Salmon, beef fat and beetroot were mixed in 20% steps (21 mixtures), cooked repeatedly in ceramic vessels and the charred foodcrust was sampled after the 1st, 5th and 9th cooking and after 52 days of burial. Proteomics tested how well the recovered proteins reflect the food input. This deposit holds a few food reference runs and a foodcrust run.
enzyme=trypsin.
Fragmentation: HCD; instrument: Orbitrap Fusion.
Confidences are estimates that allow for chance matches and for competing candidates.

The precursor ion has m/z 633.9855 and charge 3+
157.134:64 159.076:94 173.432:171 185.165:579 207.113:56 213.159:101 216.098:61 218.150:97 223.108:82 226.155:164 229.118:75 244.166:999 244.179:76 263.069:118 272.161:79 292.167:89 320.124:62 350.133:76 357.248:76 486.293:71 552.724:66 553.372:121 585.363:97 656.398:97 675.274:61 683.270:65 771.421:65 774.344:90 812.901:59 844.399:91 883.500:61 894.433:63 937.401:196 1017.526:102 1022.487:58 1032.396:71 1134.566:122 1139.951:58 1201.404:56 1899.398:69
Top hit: LVDM(+15.99)YKEAYDAVEIPK
Match probability: 99%
PTMs: oxidation on M4
Formula: C86H134N18O28S
Error: +0.6 ppm
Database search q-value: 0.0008
Protein: ATP synthase subunit d, mitochondrial (BVRB_9g225490, A0A0J8B972)
Protein positions: 75-90
Protein's organism: Beta vulgaris
Neutral mass: 1898.935 Da
Stretches of unproven order: L1-V2, D3-K6, E7-Y9, P15-K16
Peak identities:
157.134 64 ?
159.076 94 ?
173.432 171 ?
185.165 579 a2
207.113 56 ?
213.159 101 b2
216.098 61 ?
218.150 97 ?
223.108 82 ?
226.155 164 y2-H2O
229.118 75 int VE
244.166 999 y2
244.179 76 ?
263.069 118 int DM(+15.99)
272.161 79 ?
292.167 89 int YK
320.124 62 ?
350.133 76 int AYD
357.248 76 y3
486.293 71 y4
552.724 66 ?
553.372 121 ?
585.363 97 y5
656.398 97 y6
675.274 61 ?
683.270 65 ?
771.421 65 y7
774.344 90 ?
812.901 59 ?
844.399 91 y14²⁺
883.500 61 ?
894.433 63 ?
937.401 196 ?
1017.526 102 ?
1022.487 58 ?
1032.396 71 ?
1134.566 122 y10
1139.951 58 ?
1201.404 56 ?
1899.398 69 ?